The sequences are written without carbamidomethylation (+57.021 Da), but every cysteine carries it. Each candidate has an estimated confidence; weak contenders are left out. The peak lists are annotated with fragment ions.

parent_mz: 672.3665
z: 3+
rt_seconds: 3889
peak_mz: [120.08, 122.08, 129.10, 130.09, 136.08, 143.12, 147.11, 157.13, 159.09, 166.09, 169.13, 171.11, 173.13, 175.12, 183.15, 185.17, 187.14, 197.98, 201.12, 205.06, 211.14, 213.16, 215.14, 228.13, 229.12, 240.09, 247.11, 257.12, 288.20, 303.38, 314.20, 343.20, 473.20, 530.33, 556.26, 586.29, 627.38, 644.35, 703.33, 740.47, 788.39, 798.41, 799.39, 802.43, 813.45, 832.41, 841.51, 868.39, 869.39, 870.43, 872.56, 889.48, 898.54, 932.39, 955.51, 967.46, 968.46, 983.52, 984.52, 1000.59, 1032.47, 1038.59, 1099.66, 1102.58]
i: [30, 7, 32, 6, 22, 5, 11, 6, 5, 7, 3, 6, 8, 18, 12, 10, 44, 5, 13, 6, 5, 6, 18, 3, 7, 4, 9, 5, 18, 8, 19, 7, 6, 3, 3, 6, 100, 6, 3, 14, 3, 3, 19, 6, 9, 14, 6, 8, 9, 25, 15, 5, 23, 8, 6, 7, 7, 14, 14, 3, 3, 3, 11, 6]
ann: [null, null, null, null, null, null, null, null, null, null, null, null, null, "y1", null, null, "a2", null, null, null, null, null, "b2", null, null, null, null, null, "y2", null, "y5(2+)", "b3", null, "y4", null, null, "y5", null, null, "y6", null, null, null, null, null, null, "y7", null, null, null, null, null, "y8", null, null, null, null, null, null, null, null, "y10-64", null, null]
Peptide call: TIQQTIDLGM(+15.99)GTIPLEIR
Match confidence: confident
Mods: oxidation on M10
Formula: C87H151N23O29S
Calculated monoisotopic mass: 2014.0769 Da
Bonds covered: 9 of 17
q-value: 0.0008

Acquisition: The protease used was trypsin. The technique used to fragment the peptides was HCD.